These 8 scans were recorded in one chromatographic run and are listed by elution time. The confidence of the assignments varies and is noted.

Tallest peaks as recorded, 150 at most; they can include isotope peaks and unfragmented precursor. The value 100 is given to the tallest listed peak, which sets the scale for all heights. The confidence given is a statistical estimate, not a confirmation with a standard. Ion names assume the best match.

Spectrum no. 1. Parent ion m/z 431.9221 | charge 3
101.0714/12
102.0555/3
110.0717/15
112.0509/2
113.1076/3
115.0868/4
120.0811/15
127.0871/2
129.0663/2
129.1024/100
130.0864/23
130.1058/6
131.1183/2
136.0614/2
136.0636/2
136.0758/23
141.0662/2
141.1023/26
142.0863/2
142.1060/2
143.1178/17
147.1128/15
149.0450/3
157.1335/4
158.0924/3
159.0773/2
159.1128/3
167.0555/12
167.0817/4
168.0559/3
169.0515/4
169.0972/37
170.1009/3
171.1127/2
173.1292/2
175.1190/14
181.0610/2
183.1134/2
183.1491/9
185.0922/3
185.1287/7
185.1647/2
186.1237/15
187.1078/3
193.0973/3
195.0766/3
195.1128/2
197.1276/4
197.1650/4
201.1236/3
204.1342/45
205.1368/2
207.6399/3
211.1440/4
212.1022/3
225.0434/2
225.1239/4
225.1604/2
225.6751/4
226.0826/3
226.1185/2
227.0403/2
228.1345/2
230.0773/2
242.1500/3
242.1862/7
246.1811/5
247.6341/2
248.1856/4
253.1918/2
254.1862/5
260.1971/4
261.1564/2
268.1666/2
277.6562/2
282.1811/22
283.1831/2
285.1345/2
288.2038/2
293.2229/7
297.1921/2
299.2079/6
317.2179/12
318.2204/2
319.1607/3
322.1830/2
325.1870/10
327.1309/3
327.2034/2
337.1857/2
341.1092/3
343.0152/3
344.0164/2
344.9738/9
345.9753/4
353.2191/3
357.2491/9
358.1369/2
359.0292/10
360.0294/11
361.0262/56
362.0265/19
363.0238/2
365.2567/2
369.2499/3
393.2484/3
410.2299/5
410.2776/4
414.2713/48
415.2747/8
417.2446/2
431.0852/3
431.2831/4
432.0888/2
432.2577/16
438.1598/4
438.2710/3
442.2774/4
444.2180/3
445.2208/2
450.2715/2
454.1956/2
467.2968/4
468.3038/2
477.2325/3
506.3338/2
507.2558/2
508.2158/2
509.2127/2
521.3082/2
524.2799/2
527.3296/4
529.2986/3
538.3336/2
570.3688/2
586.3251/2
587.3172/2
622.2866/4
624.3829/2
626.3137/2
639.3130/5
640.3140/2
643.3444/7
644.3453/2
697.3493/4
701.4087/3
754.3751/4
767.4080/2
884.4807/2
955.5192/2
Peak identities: no assignments
Putative IDs: unassigned

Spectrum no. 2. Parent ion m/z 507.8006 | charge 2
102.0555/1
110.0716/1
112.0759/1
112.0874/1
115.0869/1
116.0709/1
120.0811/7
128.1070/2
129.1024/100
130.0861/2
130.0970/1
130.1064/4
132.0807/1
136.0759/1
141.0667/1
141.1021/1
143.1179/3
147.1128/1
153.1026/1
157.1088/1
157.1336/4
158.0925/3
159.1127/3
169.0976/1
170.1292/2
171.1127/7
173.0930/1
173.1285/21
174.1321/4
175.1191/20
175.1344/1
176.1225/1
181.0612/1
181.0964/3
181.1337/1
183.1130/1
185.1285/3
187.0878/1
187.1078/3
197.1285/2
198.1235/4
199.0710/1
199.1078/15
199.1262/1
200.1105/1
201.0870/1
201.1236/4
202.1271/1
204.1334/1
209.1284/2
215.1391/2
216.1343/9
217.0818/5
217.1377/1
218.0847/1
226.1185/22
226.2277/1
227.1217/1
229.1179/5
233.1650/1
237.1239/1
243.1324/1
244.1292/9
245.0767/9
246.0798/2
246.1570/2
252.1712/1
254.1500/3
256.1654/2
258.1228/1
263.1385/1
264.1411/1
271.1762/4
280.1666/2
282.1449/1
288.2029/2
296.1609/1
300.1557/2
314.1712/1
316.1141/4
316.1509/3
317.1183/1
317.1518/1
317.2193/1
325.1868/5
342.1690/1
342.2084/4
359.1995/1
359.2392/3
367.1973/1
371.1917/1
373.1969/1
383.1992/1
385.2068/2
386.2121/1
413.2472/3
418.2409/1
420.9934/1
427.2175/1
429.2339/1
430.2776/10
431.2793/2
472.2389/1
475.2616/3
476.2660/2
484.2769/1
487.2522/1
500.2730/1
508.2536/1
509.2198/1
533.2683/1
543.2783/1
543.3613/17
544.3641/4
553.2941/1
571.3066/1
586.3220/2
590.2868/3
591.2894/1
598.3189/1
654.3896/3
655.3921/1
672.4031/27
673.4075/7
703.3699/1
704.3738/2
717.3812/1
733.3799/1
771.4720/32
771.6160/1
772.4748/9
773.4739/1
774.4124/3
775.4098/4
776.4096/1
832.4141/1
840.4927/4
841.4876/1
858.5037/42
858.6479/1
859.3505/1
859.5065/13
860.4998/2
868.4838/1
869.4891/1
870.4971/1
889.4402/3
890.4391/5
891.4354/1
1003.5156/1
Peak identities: 175.12: y1; 288.20: y2; 359.24: y3; 430.28: y4; 543.36: y5; 672.40: y6; 771.47: y7; 858.50: y8; 244.13: b2; 472.24: b4; 157.11: y1-H2O; 158.09: y1-NH3; 271.18: y2-NH3; 413.25: y4-NH3; 654.39: y6-H2O; 226.12: b2-H2O; 325.19: b3-H2O; 129.10: a1; 216.13: a2; 157.13: int(IA-CO); 159.11: int(SV-CO); 169.10: int(SV-H2O); 185.13: int(IA); 187.11: int(SV); 201.12: int(VE-CO); 215.14: int(EI-CO); 229.12: int(VE); 243.13: int(EI); 256.17: int(IAA); 296.16: int(EIA-H2O); 314.17: int(EIA); 316.15: int(SVE); 385.21: int(EIAA); 429.23: int(SVEI); 102.06: E immonium; 112.09: R-NH3 immonium; 130.11: a1 isotope; 176.12: y1 isotope; 202.13: int(VE-CO) isotope; 217.14: a2 isotope; 227.12: b2-H2O isotope; 317.15: int(SVE) isotope; 431.28: y4 isotope; 544.36: y5 isotope; 655.39: y6-H2O isotope; 673.41: y6 isotope; 772.47: y7 isotope; 773.47: y7 2nd isotope; 859.51: y8 isotope
Putative IDs: {"[Carbamidomethyl]-VSVEIAALR": 0.90}
Mass error: -0.3 ppm

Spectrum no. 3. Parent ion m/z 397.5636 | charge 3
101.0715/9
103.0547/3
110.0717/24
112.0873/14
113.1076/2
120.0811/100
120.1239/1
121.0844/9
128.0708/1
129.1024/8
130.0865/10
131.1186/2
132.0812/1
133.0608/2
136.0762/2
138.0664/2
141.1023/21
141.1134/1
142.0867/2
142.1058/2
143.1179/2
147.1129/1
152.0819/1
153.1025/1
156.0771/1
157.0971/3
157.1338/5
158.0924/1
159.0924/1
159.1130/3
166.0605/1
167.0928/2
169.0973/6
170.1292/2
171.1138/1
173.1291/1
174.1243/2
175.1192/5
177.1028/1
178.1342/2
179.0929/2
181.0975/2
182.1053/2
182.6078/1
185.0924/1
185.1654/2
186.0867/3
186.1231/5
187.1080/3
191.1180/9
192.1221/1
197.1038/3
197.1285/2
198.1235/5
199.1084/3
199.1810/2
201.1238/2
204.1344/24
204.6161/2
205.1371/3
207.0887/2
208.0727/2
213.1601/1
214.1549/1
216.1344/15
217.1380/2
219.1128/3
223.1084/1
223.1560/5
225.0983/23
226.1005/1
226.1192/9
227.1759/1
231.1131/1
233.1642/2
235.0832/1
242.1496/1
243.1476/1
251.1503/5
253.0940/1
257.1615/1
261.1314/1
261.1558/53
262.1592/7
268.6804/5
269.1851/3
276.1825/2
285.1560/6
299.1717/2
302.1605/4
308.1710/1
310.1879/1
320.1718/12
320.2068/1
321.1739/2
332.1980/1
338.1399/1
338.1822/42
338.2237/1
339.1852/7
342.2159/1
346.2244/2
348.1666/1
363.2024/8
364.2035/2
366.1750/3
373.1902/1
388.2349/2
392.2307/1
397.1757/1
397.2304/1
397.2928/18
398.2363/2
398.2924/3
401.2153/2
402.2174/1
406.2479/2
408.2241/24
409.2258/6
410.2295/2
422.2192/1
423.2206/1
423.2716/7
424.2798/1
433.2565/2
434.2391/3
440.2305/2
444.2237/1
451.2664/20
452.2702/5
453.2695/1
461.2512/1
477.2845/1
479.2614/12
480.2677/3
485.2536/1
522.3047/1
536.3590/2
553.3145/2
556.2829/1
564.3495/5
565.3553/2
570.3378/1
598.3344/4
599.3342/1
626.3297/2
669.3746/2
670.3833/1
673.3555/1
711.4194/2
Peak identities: 147.11: y1; 261.16: y2; 408.22: y3; 204.62: y3++; 479.26: y4; 626.33: y5; 201.12: b2; 338.18: b3; 451.27: b4; 564.35: b5; 711.42: b6; 129.10: y1-H2O; 130.09: y1-NH3; 243.15: y2-H2O; 461.25: y4-H2O; 320.17: b3-H2O; 433.26: b4-H2O; 173.13: a2; 310.19: a3; 423.27: a4; 536.36: a5; 397.23: parent+++; 191.12: int(FA-CO); 197.10: int(SH-CO); 199.18: int(IL-CO); 207.09: int(SH-H2O); 219.11: int(FA); 223.16: int(HI-CO); 225.10: int(SH); 227.18: int(IL); 251.15: int(HI); 332.20: int(LFA); 110.07: H immonium; 120.08: F immonium; 121.08: F immonium isotope; 192.12: int(FA-CO) isotope; 226.10: int(SH) isotope; 262.16: y2 isotope; 321.17: b3-H2O isotope; 339.19: b3 isotope; 409.23: y3 isotope; 410.23: y3 2nd isotope; 452.27: b4 isotope; 453.27: b4 2nd isotope; 480.27: y4 isotope; 565.36: b5 isotope
Putative IDs: {"ISHILFAFNK as its M+1 isotope": 0.99}

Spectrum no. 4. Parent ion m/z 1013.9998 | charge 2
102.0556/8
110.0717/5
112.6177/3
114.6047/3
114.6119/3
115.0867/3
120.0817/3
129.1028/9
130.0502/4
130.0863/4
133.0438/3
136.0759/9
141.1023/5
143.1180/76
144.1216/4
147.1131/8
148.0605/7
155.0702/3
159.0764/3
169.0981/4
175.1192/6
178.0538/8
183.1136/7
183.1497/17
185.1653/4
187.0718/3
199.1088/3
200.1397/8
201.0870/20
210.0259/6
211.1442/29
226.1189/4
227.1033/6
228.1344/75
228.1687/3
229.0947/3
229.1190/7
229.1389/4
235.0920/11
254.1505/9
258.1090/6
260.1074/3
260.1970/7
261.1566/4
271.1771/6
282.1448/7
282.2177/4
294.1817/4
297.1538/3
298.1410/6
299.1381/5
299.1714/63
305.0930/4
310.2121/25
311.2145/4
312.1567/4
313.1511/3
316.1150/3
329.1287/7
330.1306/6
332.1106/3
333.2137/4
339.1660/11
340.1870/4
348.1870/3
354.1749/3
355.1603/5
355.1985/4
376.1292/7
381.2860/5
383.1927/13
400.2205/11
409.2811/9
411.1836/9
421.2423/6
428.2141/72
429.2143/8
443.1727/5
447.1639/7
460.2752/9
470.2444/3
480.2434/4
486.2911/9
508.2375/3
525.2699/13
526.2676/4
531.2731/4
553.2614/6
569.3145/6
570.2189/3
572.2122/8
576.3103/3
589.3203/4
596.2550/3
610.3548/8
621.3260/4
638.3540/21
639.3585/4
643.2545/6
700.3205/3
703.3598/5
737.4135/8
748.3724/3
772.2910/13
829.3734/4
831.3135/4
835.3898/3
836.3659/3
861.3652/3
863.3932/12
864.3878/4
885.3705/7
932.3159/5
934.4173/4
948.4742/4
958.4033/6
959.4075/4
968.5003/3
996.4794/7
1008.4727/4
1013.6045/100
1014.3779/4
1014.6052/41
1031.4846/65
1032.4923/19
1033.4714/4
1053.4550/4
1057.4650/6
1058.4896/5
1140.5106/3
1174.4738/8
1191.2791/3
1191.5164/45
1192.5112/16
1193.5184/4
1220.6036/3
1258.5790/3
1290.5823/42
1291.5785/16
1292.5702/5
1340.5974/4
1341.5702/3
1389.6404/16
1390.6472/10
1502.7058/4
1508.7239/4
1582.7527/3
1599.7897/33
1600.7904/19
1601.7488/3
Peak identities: 147.11: y1; 260.20: y2; 460.28: y4; 589.32: y5; 703.36: y6; 863.39: y7; 1031.48: y9; 1191.52: y10; 596.26: y10++; 1290.58: y11; 1389.64: y12; 1599.79: y14; 228.13: b2; 299.17: b3; 428.21: b4; 525.27: b5; 638.35: b6; 737.41: b7; 129.10: y1-H2O; 130.09: y1-NH3; 1174.47: y10-NH3; 1582.75: y14-NH3; 143.12: a1; 200.14: a2; 271.18: a3; 400.22: a4; 610.35: a6; 141.10: int(PA-CO); 169.10: int(PA); 183.15: int(PL-CO); 199.11: int(EP-CO); 201.09: int(AE); 211.14: int(PL); 227.10: int(EP); 258.11: int(GAE); 260.11: int(VC[Carbamidomethyl]); 298.14: int(AEP); 310.21: int(PLV); 329.13: int(C[Carbamidomethyl]PA); 330.13: int(EAE); 340.19: int(EPL); 355.16: int(GAEP); 409.28: int(PLVV); 443.17: int(PAC[Carbamidomethyl]N); 569.31: int(PLVVC[Carbamidomethyl]); 572.21: int(PAC[Carbamidomethyl]NE); 643.25: int(PAC[Carbamidomethyl]NEA); 102.06: E immonium; 133.04: C(cam) immonium; 144.12: a1 isotope; 311.21: int(PLV) isotope; 429.21: b4 isotope; 639.36: b6 isotope; 1032.49: y9 isotope; 1192.51: y10 isotope; 1193.52: y10 2nd isotope; 1291.58: y11 isotope; 1390.65: y12 isotope; 1600.79: y14 isotope
Putative IDs: {"[Carbamidomethyl]-LGAEPLVVC[Carbamidomethyl]PAC[Carbamidomethyl]NEAELK": 0.70, "none of these": 0.30}

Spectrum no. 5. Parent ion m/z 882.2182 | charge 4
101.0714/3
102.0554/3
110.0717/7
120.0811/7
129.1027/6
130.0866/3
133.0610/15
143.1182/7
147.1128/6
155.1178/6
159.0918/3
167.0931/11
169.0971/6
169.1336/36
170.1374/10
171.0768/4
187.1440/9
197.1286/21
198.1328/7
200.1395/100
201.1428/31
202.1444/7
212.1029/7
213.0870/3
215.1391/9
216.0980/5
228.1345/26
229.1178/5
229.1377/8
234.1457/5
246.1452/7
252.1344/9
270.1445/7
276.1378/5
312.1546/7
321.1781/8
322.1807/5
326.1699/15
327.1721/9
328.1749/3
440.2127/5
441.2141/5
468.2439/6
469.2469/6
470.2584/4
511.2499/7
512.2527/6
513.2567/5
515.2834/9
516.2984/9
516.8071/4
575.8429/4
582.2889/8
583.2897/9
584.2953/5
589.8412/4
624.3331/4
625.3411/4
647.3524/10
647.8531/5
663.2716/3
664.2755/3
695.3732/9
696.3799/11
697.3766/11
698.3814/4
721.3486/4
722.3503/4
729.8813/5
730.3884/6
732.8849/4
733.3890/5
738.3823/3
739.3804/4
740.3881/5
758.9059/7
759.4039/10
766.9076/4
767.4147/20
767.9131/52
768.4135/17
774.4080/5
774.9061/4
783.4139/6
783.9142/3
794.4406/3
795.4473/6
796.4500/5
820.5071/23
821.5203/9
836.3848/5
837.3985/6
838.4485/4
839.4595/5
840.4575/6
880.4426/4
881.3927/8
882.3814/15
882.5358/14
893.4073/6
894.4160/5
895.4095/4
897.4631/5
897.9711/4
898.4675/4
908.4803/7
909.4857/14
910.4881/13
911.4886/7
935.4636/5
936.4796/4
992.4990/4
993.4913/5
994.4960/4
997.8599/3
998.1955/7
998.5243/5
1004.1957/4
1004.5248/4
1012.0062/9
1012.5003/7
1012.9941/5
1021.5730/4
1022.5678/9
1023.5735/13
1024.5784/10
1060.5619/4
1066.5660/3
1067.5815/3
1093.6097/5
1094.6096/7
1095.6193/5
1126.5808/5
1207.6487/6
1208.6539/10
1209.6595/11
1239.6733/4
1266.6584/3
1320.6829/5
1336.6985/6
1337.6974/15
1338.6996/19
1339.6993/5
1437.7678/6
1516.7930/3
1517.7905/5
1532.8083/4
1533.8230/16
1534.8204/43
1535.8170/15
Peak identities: 147.11: y1; 441.21: y3; 470.26: y12+++; 733.39: y13++; 840.46: y15++; 1533.82: b15; 767.41: b15++; 129.10: y1-H2O; 130.09: y1-NH3; 696.38: y12-NH3++; 1093.61: y20-H2O++; 1516.79: b15-NH3; 758.91: b15-NH3++; 1021.57: b20-H2O++; 101.07: Q immonium; 102.06: E immonium; 110.07: H immonium; 120.08: F immonium; 759.40: b15-NH3++ isotope; 767.91: b15++ isotope; 768.41: b15++ 2nd isotope; 1517.79: b15-NH3 isotope; 1534.82: b15 isotope; 1535.82: b15 2nd isotope
Putative IDs: {"LAQADNAALQTSHLVLAQITGRGILREGGEM[Oxidation]FK as its M+1 isotope": 0.25, "none of these": 0.75}

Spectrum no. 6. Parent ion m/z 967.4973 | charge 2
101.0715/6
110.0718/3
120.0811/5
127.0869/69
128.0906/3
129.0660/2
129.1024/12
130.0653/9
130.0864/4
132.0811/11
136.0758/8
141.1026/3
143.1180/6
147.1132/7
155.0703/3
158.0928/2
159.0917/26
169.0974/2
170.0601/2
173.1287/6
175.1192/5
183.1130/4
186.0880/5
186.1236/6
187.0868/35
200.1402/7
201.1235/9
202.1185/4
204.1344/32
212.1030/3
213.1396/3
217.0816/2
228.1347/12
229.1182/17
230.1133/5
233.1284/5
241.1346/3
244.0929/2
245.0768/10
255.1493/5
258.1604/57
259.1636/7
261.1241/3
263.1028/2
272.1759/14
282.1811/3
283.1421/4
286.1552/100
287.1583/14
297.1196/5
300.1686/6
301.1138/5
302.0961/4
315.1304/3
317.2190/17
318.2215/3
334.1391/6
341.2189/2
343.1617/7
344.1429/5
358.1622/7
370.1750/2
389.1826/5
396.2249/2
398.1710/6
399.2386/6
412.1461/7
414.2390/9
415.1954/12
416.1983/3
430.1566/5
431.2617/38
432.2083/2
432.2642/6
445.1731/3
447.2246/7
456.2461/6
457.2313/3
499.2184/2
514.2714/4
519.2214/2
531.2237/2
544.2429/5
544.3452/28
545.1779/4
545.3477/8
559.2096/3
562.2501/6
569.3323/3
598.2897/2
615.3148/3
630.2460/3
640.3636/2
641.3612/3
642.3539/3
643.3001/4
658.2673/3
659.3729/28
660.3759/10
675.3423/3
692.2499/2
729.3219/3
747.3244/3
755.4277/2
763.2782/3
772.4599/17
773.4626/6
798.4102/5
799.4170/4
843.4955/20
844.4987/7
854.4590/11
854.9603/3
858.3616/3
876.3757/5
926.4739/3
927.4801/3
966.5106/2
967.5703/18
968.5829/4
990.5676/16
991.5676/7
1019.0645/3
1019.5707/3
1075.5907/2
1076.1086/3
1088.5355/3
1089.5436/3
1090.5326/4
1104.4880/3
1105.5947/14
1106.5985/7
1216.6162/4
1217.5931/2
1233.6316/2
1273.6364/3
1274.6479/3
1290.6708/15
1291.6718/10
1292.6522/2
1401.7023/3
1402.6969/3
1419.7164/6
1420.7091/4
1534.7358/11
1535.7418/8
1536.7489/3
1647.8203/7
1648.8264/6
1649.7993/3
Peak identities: 147.11: y1; 204.13: y2; 317.22: y3; 431.26: y4; 544.35: y5; 659.37: y6; 772.46: y7; 843.50: y8; 990.57: y9; 1105.59: y10; 1290.67: y12; 1419.72: y13; 1534.74: y14; 1647.82: y15; 286.16: b2; 399.24: b3; 514.27: b4; 129.10: y1-H2O; 130.09: y1-NH3; 186.12: y2-H2O; 414.24: y4-NH3; 641.36: y6-H2O; 642.35: y6-NH3; 755.43: y7-NH3; 1216.62: y11-NH3; 1273.64: y12-NH3; 1401.70: y13-H2O; 1402.70: y13-NH3; 258.16: a2; 158.09: int(GQ-CO); 186.09: int(GQ); 200.14: int(IN-CO); 201.12: int(LD-CO); 217.08: int(DE-CO); 228.13: int(IN); 229.12: int(LD); 244.09: int(QD); 245.08: int(DE); 263.10: int(DF); 272.18: int(WL-CO); 297.12: int(EGQ-H2O); 300.17: int(WL); 301.11: int(GQD); 302.10: int(DEG); 315.13: int(EGQ); 334.14: int(DFA); 341.22: int(INL); 343.16: int(DIN); 358.16: int(LDE); 415.20: int(WLD); 430.16: int(DEGQ); 447.22: int(DFAL); 456.25: int(LDIN); 544.24: int(WLDE); 101.07: Q immonium; 120.08: F immonium; 159.09: W immonium; 259.16: a2 isotope; 287.16: b2 isotope; 318.22: y3 isotope; 416.20: int(WLD) isotope; 432.26: y4 isotope; 545.35: y5 isotope; 660.38: y6 isotope; 773.46: y7 isotope; 844.50: y8 isotope; 991.57: y9 isotope; 1106.60: y10 isotope; 1274.65: y12-NH3 isotope; 1291.67: y12 isotope; 1420.71: y13 isotope; 1535.74: y14 isotope; 1536.75: y14 2nd isotope; 1648.83: y15 isotope
Putative IDs: {"VWLDEGQDFALDINLGK as its M+1 isotope": 0.90}

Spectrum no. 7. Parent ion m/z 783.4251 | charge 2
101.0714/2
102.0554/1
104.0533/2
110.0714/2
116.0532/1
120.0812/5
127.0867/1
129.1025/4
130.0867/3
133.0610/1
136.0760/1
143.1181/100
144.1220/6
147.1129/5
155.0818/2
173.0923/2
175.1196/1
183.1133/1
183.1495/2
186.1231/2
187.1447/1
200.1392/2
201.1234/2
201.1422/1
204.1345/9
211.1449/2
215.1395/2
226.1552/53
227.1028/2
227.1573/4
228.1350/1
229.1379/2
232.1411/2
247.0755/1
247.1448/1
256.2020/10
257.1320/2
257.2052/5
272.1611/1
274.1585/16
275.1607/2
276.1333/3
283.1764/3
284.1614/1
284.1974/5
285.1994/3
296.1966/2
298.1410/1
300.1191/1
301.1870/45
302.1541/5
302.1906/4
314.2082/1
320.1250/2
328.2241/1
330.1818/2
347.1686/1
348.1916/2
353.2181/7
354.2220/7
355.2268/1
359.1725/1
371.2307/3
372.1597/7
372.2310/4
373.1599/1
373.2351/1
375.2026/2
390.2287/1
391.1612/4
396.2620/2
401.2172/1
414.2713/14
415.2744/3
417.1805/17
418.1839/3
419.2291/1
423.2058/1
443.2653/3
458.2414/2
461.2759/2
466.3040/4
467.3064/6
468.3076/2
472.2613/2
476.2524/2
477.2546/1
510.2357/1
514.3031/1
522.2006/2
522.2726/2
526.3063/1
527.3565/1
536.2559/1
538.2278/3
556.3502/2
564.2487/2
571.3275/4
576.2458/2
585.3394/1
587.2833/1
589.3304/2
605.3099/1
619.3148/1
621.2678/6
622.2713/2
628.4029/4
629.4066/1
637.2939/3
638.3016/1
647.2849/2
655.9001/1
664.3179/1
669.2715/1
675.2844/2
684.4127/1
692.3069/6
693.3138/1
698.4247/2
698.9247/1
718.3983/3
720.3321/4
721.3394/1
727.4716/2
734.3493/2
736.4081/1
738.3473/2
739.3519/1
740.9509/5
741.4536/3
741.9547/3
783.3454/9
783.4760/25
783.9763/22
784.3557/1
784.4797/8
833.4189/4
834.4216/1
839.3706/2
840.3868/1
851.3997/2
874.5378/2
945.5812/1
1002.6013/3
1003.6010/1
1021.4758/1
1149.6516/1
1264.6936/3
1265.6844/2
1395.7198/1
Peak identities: 147.11: y1; 204.13: y2; 301.19: y3; 414.27: y4; 527.36: y5; 628.40: y6; 727.47: y7; 874.54: y8; 945.58: y9; 1002.60: y10; 1264.69: y12; 302.15: b2; 417.18: b3; 564.25: b4; 621.27: b5; 692.31: b6; 839.37: b7; 129.10: y1-H2O; 130.09: y1-NH3; 186.12: y2-H2O; 283.18: y3-H2O; 284.16: y3-NH3; 396.26: y4-H2O; 1021.48: b9-H2O; 143.12: a1; 274.16: a2; 536.26: a4; 127.09: int(PG-CO); 155.08: int(PG); 183.11: int(VT-H2O); 183.15: int(LP-CO); 187.14: int(TI-CO); 201.12: int(VT); 211.14: int(LP); 215.14: int(TI); 247.08: int(MD); 247.14: int(FV); 276.13: int(FGA); 296.20: int(VTI-H2O); 314.21: int(VTI); 320.13: int(DFG); 328.22: int(TIL); 330.18: int(FVT-H2O); 348.19: int(FVT); 375.20: int(GAFV); 391.16: int(DFGA); 419.23: int(AFVT); 423.21: int(FGAF); 461.28: int(FVTI); 104.05: M immonium; 120.08: F immonium; 144.12: a1 isotope; 275.16: a2 isotope; 302.19: y3 isotope; 415.27: y4 isotope; 418.18: b3 isotope; 622.27: b5 isotope; 629.41: y6 isotope; 693.31: b6 isotope; 1003.60: y10 isotope
Putative IDs: {"[Carbamidomethyl]-LMDFGAFVTILPGK": 0.75, "none of these": 0.25}

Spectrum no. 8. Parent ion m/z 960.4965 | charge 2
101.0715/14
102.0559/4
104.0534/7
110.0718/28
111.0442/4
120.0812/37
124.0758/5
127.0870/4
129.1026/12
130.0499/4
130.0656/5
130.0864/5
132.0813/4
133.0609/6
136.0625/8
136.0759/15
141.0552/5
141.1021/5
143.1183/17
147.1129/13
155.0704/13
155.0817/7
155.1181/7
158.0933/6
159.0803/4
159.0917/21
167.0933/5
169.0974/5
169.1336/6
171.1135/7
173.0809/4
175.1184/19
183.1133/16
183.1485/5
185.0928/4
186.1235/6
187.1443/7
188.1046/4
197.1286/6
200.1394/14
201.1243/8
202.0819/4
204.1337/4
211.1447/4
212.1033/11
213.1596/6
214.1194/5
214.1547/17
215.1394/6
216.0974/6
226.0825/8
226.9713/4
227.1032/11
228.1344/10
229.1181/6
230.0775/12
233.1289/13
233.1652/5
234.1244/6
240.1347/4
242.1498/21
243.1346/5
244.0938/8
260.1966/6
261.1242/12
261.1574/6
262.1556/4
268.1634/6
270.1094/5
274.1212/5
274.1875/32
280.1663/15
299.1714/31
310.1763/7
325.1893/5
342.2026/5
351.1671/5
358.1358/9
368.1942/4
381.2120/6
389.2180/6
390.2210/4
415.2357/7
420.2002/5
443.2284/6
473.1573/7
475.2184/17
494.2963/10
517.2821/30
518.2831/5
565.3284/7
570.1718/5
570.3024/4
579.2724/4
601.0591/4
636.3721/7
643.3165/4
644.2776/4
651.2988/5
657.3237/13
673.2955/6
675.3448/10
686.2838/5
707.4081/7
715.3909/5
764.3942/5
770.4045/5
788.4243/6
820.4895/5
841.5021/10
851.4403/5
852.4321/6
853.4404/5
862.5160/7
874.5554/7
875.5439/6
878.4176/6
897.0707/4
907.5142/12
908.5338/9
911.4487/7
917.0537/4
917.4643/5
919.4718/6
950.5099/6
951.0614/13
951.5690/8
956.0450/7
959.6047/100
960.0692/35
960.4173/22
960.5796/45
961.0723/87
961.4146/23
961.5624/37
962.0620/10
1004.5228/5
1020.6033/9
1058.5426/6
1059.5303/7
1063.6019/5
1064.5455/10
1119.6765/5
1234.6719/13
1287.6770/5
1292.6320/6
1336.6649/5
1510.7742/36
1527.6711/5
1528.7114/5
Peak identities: 147.11: y1; 310.18: y2; 381.21: y3; 494.30: y4; 565.33: y5; 636.37: y6; 707.41: y7; 820.49: y8; 907.51: y9; 1020.60: y10; 1119.68: y11; 230.08: b2; 358.14: b3; 473.16: b4; 129.10: y1-H2O; 130.09: y1-NH3; 570.17: b5-NH3; 202.08: a2; 101.07: Q immonium; 136.08: Y immonium
Putative IDs: {"DNQDNVDVLSLAAALAYK": 0.90}
Mass error: +7.7 ppm

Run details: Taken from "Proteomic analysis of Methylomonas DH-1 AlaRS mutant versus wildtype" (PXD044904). Derived from Methylomonas sp. The study asks why a single-point mutation (L219M) in alanyl-tRNA synthetase raises lactate tolerance in the methanotroph Methylomonas sp. DH-1. Whole-cell proteomes of strains carrying wild-type AlaRS or AlaRS L219M were compared under normal growth and lactate stress. Sample details: strain: DH-1; material: cells; medium: nitrate mineral salts medium with 20% methane. Proteins were digested with trypsin. How were the spectra acquired? On Q Exactive Plus, using HCD.